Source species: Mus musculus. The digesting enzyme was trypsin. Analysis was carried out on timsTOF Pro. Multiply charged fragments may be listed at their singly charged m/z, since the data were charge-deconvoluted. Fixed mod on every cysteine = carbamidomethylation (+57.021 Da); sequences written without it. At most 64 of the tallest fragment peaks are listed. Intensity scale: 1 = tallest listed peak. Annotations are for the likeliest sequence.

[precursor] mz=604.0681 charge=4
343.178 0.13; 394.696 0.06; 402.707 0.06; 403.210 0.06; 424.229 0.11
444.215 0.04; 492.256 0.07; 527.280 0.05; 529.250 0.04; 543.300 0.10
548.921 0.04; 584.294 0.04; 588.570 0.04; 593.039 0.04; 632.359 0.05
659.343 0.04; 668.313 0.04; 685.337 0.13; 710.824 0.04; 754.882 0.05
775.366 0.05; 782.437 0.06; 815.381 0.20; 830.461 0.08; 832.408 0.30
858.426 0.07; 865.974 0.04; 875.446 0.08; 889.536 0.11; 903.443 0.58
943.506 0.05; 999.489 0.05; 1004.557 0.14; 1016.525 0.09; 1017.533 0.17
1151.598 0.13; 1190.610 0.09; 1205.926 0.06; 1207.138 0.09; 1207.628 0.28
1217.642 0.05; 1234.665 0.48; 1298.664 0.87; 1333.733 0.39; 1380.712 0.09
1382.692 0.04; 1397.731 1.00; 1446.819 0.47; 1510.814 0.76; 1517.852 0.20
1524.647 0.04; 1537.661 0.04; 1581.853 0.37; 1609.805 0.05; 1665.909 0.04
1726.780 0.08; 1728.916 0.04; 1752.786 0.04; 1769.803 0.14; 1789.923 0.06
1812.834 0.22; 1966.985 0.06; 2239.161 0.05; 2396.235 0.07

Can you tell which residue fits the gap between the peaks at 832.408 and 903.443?
The two peaks differ by 71.035; this matches alanine (A), residue mass 71.037.

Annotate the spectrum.
492.256 → y4
889.536 → y7
1004.557 → y8
1151.598 → y9
1298.664 → y10
1397.731 → y11
1510.814 → y12
1581.853 → y13
1728.916 → y14
424.229 → b4
685.337 → b6
343.178 → b6²⁺
832.408 → b7
903.443 → b8
1016.525 → b9
2239.161 → b19
1234.665 → y10-CH4SO
1333.733 → y11-CH4SO
1380.712 → y11-NH3
1446.819 → y12-CH4SO
1517.852 → y13-CH4SO
668.313 → b6-NH3
815.381 → b7-NH3
875.446 → a8

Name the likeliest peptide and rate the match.
1) KGTHFNFAIVFM[Oxidation]DLKRPGYR, 0.99

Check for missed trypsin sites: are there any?
2 (after K1 and K15).

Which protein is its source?
Histone deacetylase complex subunit SAP18 (Sap18, O55128), residues 83 to 102 (other genes whose proteins hold it: 1).